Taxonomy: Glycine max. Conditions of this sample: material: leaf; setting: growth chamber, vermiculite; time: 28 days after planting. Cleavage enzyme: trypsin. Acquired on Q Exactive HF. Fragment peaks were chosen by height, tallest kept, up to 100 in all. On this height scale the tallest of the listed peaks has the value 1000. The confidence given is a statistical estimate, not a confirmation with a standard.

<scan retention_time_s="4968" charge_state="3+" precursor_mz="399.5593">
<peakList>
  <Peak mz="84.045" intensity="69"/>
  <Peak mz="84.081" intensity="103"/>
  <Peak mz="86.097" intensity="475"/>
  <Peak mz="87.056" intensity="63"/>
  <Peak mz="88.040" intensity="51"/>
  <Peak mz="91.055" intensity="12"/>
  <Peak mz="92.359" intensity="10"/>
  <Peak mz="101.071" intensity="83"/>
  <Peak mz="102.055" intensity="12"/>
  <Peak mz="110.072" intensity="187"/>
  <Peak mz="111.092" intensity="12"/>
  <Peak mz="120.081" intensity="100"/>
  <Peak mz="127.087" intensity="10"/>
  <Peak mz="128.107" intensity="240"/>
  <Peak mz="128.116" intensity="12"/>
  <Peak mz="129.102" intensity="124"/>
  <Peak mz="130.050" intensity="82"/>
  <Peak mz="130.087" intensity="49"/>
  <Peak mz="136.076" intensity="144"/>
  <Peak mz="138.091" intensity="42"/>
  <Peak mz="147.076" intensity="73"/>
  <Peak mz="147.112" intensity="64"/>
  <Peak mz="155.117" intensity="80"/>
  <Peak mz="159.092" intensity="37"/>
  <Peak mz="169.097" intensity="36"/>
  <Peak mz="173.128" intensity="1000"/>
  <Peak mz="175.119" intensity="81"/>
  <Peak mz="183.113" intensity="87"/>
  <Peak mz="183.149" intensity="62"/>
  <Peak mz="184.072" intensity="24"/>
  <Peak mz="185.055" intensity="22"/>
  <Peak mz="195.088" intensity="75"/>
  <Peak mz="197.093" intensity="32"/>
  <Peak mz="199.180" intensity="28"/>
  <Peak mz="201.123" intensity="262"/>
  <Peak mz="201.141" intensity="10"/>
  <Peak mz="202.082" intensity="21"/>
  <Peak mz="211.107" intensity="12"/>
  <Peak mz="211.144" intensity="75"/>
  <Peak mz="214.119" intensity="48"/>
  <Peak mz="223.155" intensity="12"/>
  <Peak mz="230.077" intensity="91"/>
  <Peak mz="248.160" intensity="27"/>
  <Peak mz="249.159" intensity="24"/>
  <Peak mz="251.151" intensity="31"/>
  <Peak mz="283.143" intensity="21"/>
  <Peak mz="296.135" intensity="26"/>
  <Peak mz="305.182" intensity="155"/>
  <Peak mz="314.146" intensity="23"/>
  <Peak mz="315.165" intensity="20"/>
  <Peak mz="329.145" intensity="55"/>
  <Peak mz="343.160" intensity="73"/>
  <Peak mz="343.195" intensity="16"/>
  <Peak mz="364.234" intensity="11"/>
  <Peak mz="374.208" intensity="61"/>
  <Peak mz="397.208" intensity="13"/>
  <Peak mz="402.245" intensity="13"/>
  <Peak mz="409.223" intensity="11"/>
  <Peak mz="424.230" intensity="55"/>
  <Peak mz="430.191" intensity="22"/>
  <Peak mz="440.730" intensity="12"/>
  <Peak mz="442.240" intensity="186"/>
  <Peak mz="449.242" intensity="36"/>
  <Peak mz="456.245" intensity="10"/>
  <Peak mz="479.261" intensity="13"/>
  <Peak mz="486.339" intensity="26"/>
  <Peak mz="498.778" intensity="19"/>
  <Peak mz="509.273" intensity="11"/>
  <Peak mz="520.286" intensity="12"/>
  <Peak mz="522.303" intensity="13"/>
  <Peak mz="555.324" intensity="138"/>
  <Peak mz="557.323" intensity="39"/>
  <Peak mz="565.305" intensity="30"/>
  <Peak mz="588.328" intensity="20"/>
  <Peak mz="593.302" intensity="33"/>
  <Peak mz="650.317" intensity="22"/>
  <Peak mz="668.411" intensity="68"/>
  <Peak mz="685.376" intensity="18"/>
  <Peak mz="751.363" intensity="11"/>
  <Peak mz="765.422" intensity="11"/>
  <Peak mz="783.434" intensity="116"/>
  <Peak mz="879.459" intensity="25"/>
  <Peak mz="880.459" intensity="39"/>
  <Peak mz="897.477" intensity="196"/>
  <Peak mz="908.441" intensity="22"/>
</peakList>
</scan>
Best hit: VTVNDILHGTK
How sure: near certain, 99%
Calculated monoisotopic mass: 1195.6561 Da | Backbone bonds with an ion: 9 of 10 | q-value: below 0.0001
Fragment ions:
84.081	imm(K-NH3)
86.097	imm(L/I)
87.056	imm(N)
88.040	imm(D)
110.072	imm(H)
129.102	y1-H2O
130.087	y1-NH3
147.112	y1
173.128	a2
183.113	b2-H2O
195.088	internal-HG
201.123	b2
202.082	internal-ND-CO
214.119	internal-VN
223.155	internal-LH-CO
230.077	internal-ND
248.160	y2
251.151	internal-LH
296.135	internal-HGT
305.182	y3
315.165	internal-TVN
329.145	internal-VND
343.160	internal-NDI
364.234	internal-ILH
397.208	b4-NH3
424.230	y4-H2O
430.191	internal-TVND
440.730	y8-NH3++
442.240	y4
449.242	y8++
456.245	internal-NDIL
479.261	internal-DILH
498.778	y9++
555.324	y5
668.411	y6
765.422	y7-H2O
783.434	y7
879.459	y8-H2O
880.459	y8-NH3
897.477	y8